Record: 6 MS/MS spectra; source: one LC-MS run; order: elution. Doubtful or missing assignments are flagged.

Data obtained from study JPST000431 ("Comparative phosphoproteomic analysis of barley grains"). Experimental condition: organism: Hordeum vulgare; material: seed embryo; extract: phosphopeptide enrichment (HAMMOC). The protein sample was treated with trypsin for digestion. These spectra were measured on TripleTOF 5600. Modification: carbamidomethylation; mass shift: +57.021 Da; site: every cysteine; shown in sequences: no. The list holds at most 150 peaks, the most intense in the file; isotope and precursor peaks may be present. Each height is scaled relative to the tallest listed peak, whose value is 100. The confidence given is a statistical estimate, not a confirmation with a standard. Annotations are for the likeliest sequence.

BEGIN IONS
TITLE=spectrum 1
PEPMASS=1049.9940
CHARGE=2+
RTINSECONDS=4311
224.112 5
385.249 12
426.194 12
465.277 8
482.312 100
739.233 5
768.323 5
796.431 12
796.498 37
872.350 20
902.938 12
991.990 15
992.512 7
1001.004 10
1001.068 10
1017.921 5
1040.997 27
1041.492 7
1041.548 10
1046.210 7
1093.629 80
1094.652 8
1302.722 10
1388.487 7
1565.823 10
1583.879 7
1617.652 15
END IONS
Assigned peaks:
385.249	y(3)+
465.277	y(4)-NH3+
482.312	y(4)+
1001.004	prec-H3PO4++
1040.997	prec-H2O++
1041.492	prec-H2O++ isotope
1093.629	y(10)+
1565.823	y(16)-H3PO4+
1617.652	b(16)+
Proposed peptide: NSSFGSTS[+79.9663]SAPSLSNLPPIR - 20%; alternatively NSSFGSTSS[+79.9663]APSLSNLPPIR - 15%; alternatively NSSFGS[+79.9663]TSSAPSLSNLPPIR - 10%; alternatively NSSFGST[+79.9663]SSAPSLSNLPPIR - 10%
Too few site-determining ions to place the modification firmly.
Precursor neutral mass: 2097.973 Da

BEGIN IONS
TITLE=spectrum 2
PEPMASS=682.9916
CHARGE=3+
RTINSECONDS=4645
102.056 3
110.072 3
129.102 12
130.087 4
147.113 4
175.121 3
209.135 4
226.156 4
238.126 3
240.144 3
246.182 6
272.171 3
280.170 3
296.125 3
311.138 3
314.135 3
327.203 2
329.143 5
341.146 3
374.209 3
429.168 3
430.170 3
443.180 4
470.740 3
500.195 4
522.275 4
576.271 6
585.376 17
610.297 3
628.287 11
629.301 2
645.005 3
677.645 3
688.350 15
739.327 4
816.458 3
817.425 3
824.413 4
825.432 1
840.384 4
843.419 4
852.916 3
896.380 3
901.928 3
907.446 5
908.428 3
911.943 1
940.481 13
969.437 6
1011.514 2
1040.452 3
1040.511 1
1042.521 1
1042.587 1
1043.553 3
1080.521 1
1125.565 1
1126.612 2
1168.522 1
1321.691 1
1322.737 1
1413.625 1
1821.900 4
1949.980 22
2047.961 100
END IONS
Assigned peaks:
102.056	imm(E)
129.102	y(1)-H2O+
130.087	y(1)-NH3+
147.113	y(1)+
226.156	b(2)+
246.182	y(2)+
628.287	b(6)+
688.350	y(6)+
816.458	y(7)+
824.413	b(8)+
901.928	b(17)-H3PO4++
907.446	b(9)-H3PO4+
1042.521	y(9)+
1125.565	y(10)-H3PO4+
1321.691	y(12)-H3PO4+
Proposed peptide: KPSEDAPVT[+79.9663]PEKPSEEVK - 90%
Modified residues: phosphorylation on T9
Calculated mass: 2045.9558 Da
Bonds covered: 8 of 17
Precursor neutral mass: 2045.953 Da
Another precursor seems to contribute: VVQAETYSDAGAR (2+, m/z 683.83): b(3)+ 327.203, y(6)+ 576.271, y(8)+ 840.384, y(11)+ 1168.522

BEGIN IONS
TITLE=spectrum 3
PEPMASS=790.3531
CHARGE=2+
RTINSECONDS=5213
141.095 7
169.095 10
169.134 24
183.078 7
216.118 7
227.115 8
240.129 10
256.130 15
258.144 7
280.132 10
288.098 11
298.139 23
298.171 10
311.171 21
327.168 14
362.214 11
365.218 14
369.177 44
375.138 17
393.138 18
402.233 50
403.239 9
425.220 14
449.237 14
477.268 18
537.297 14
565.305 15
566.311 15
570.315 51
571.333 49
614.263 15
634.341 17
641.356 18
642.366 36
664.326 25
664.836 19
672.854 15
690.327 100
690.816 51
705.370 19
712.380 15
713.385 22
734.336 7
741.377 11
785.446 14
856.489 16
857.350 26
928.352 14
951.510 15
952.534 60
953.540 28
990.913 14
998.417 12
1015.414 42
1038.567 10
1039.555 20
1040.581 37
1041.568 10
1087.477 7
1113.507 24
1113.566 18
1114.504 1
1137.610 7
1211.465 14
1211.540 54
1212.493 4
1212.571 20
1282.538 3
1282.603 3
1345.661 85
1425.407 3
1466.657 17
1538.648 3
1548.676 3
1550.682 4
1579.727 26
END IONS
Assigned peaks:
183.078	b(2)-H2O+
256.130	internal-SPA
258.144	y(2)-NH3+
280.132	b(3)-H2O+
298.139	b(3)+
365.218	internal-PAPV
369.177	b(4)+
449.237	y(4)+
565.305	b(6)+
690.327	y(14)++
705.370	b(8)-H2O+
741.377	prec-H3PO4++
857.350	y(8)+
1015.414	y(10)+
1113.566	y(12)-H3PO4+
1211.540	y(12)+
1466.657	y(15)+
Proposed peptide: [+42.0106]-ASPAPVSAS[+79.9663]PGSSSQK - 85%
Modified residues: acetylation on the N-terminus and phosphorylation on S9
Calculated mass: 1578.6927 Da
Bonds covered: 7 of 15
Precursor neutral mass: 1578.692 Da

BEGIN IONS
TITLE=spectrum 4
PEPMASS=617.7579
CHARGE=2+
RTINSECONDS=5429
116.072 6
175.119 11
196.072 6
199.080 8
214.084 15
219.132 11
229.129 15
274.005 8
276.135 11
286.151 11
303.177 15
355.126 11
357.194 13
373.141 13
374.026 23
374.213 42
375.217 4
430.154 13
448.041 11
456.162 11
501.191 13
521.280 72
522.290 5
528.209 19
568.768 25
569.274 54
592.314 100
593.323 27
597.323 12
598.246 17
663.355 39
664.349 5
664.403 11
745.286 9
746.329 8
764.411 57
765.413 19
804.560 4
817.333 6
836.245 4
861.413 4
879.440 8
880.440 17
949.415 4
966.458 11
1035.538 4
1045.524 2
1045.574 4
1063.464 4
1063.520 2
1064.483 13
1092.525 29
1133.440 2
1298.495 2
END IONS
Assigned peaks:
175.119	y(1)+
229.129	y(2)-NH3+
276.135	internal-FAG
286.151	y(3)-NH3+
303.177	y(3)+
357.194	y(4)-NH3+
373.141	b(4)-H3PO4+
374.213	y(4)+
375.217	y(4)+ isotope
521.280	y(5)+
568.768	prec-H3PO4++
592.314	y(6)+
593.323	y(6)+ isotope
663.355	y(7)+
764.411	y(8)+
765.413	y(8)+ isotope
861.413	y(9)-H2O+
879.440	y(9)+
949.415	y(10)-NH3+
966.458	y(10)+
1133.440	y(11)+
Proposed peptide: TS[+79.9663]SDTAAFAGAR - 65%; alternatively T[+79.9663]SSDTAAFAGAR - 30%
Too few site-determining ions to place the modification firmly.
Precursor neutral mass: 1233.501 Da

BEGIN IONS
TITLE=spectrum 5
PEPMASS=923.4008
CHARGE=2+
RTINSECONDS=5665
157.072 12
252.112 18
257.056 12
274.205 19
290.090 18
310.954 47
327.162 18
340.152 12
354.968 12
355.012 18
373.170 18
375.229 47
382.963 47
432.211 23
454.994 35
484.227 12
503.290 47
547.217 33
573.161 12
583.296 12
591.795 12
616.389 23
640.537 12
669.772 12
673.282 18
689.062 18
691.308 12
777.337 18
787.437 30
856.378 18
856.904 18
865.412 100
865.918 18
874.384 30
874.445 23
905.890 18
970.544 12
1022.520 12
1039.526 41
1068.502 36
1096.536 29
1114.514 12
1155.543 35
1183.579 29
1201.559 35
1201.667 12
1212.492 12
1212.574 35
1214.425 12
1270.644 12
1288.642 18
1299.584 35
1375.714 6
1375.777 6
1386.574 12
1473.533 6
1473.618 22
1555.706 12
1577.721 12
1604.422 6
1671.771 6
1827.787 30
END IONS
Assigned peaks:
373.170	b(4)+
375.229	y(3)+
503.290	y(4)+
616.389	y(5)+
673.282	b(8)-H3PO4+
787.437	y(7)+
1288.642	y(13)-H3PO4+
1299.584	y(12)+
1386.574	y(13)+
1473.618	y(14)+
1577.721	y(16)-H3PO4+
Proposed peptide: GLSDSSS[+79.9663]GSSNGNLQTVR - 35%; alternatively GLSDSSSGSS[+79.9663]NGNLQTVR - 25%; alternatively GLSDSSSGS[+79.9663]SNGNLQTVR - 15%; alternatively GLSDSS[+79.9663]SGSSNGNLQTVR - 15%
Too few site-determining ions to place the modification firmly.
Precursor neutral mass: 1844.787 Da

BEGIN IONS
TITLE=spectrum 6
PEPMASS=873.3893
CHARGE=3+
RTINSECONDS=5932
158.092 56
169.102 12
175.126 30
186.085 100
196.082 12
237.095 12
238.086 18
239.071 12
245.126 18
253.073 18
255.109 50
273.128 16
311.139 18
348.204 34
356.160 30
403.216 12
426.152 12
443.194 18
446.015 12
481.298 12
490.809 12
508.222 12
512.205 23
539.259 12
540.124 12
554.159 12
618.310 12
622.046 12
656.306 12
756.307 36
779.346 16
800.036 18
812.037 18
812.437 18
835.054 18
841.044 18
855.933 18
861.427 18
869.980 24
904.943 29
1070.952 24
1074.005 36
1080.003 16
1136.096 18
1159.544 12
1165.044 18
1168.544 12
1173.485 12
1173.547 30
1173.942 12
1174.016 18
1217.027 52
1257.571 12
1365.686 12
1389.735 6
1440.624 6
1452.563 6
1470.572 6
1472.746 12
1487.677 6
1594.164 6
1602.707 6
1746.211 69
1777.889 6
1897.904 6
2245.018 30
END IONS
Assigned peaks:
158.092	a(2)+
186.085	b(2)+
245.126	a(3)+
255.109	b(3)-H2O+
356.160	b(4)-H2O+
443.194	b(5)-H2O+
539.259	y(9)++
618.310	y(11)++
812.437	y(16)-H3PO4++
855.933	y(17)-H3PO4++
861.427	y(16)++
904.943	y(17)++
1070.952	y(20)-NH3++
1074.005	y(21)-H3PO4++
1173.547	y(22)++
1217.027	y(23)++
1440.624	b(15)+
2245.018	y(21)+
Proposed peptide: NASTSSDM[+15.9949]SSLASQGTPSNS[+79.9663]APLRR - 30%; alternatively NASTSSDM[+15.9949]SSLASQGTPS[+79.9663]NSAPLRR - 30%; alternatively NASTSSDM[+15.9949]SSLASQGT[+79.9663]PSNSAPLRR - 25%
Too few site-determining ions to place the modification firmly.
Precursor neutral mass: 2617.146 Da